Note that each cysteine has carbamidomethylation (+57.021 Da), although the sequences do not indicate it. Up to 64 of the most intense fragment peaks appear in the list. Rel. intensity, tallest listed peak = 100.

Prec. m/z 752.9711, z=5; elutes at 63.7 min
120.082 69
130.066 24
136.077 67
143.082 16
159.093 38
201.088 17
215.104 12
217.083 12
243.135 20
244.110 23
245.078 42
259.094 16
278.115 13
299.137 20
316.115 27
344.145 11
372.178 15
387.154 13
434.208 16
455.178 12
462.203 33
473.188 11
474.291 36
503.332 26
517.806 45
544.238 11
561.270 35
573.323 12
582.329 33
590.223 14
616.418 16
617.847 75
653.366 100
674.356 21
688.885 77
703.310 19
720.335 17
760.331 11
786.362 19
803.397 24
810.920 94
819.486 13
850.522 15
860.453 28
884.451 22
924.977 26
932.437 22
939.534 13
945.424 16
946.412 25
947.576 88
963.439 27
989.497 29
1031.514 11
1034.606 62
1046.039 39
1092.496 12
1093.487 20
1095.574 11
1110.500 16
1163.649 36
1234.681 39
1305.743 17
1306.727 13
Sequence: GSYNGQIGWFPSNYVLEEVDEAAAESPSFLSLRK
Posterior probability: 0.99
Mods: none
Chemical formula: C170H250N42O55
Error: +3.6 ppm
Explained intensity: 89%
Cleavages seen: 18 of 33
Protein's organism: Homo sapiens
Marked peaks: F immonium (120.082), Y immonium (136.077), int(AA) (143.082), W immonium (159.093), int(EA) (201.088), int(VD) (215.104), int(ES) (217.083), int(LE) (243.135), int(GW) (244.110), int(DE) (245.078), int(EE) (259.094), int(YN) (278.115), int(PSN) (299.137), int(DEA) (316.115), int(EVD) (344.145), int(LEE) (372.178), int(DEAA) (387.154), int(PSNY) (462.203), int(EEVD) (473.188), y8^2 (474.291), y4 (503.332), y9^2 (517.806), int(PSNYV) (561.270), y10-H2O^2 (573.323), y10^2 (582.329), b6-NH3 (590.223), y5 (616.418), y11^2 (617.847), y12^2 (653.366), int(PSNYVL) (674.356), y13^2 (688.885), b7-NH3 (703.310), b7 (720.335), b8-NH3 (760.331), y15^2 (810.920), y7 (850.522), y16^2 (860.453), y24^3 (884.451), y17^2 (924.977), b9-H2O (945.424), b9-NH3 (946.412), y8 (947.576), b9 (963.439), y18^2 (989.497), y9 (1034.606), y19^2 (1046.039), b10-H2O (1092.496), b10-NH3 (1093.487), y20^2 (1095.574), b10 (1110.500), y10 (1163.649), y11 (1234.681)

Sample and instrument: In terms of species, the sample is from Homo sapiens. The peptides result from digestion with trypsin. Fragmentation mode: HCD.